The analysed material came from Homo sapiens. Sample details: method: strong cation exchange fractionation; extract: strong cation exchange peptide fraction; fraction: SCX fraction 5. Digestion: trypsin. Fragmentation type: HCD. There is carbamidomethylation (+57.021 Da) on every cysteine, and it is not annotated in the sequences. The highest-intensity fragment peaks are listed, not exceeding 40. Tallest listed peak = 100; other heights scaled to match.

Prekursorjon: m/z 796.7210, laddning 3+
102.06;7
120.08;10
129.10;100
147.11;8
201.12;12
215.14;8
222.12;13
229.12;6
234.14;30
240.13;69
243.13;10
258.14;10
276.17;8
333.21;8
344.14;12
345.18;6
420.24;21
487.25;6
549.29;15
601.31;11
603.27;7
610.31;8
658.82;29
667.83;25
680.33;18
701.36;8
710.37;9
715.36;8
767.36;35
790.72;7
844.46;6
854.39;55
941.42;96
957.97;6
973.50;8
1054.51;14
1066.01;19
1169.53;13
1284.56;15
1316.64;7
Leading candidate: EKSEFKLEIDDLSSSMESVSK (confidence 99%)
Modifications: none
Calculated mass: 2387.1414 Da
Share of listed intensity explained: 96%
Backbone bonds with an ion: 15 of 20
Residues the ladder does not order: E1-K2, F5-I9
Marked peaks:
147.11 → y1
234.14 → y2
333.21 → y3
420.24 → y4
549.29 → y5
680.33 → y6
767.36 → y7
854.39 → y8
941.42 → y9
1054.51 → y10
1169.53 → y11
1284.56 → y12
957.97 → y17++
1066.01 → y19++
258.14 → b2
345.18 → b3
610.31 → b10++
667.83 → b11++
129.10 → y1-H2O
240.13 → b2-H2O
603.27 → b5-H2O
844.46 → b7-H2O
973.50 → b8-H2O
487.25 → b8-H2O++
601.31 → b10-H2O++
1316.64 → b11-H2O
658.82 → b11-H2O++
715.36 → b12-H2O++
102.06 → a1
790.72 → parent-H2O+++
201.12 → internal-LS
215.14 → internal-LE-CO
229.12 → internal-ID
243.13 → internal-LE
276.17 → internal-FK
344.14 → internal-IDD
120.08 → imm F